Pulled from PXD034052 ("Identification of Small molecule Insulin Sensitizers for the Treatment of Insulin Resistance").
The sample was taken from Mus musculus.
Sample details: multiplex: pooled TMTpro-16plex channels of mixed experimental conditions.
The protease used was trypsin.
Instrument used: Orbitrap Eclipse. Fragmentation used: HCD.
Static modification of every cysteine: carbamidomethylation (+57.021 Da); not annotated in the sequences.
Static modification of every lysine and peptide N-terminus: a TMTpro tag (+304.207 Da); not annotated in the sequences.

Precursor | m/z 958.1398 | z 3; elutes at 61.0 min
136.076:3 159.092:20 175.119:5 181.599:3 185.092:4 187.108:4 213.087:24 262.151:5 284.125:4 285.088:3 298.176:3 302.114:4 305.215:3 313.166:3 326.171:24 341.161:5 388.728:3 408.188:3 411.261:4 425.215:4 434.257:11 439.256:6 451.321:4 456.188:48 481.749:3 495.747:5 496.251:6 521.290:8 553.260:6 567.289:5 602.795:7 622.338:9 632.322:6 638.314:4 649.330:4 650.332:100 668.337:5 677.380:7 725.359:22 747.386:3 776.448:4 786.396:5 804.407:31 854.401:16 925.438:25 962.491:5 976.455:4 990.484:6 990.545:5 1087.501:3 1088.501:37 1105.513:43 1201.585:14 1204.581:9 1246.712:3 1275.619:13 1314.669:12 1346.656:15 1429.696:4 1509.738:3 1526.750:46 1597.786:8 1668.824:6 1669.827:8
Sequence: ESEPGWDVAAPDLLYAEGTAAYSR
Est. probability: 99%
PTMs: only the fixed ones
Theoretical neutral mass: 2871.3888 Da
Precursor mass error: +3.1 ppm
Matched intensity: 89%
Cleavages seen: 23 of 23
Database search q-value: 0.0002
Order not shown by the fragments: none
Peak labels: y1 +R at 175.119; y2 +S at 262.151; y3 +Y at 425.215; y4 +A at 496.251; y5 +A at 567.289; y6 +T at 668.337; y7 +G at 725.359; y8 +E at 854.401; y9 +A at 925.438; y10 +Y at 1088.501; y11 +L at 1201.585; y12 +L at 1314.669; y13 +D at 1429.696; y14 +P at 1526.750; y15 +A at 1597.786; y16 +A at 1668.824; b1 +E at 434.257; b2 +S at 521.290; b3 +E at 650.332; b4 +P at 747.386; b5 +G at 804.407; b6 +W at 990.484; b7 +D at 1105.513; b8 +V at 1204.581; b9 +A at 1275.619; b10 +A at 1346.656; y3-NH3 at 408.188; y12-NH3++ at 649.330; b3-H2O at 632.322; b5-H2O at 786.396; b7-H2O at 1087.501; a3 at 622.338; a6 at 962.491; int PD-CO at 185.092; int PD at 213.087; int EPG at 284.125; int WD at 302.114; int PDL at 326.171; int PGW at 341.161; int PDLL at 439.256; int PGWD at 456.188; Y immonium at 136.076; W immonium at 159.092; intact tag at 305.215; y16 isotope at 1669.827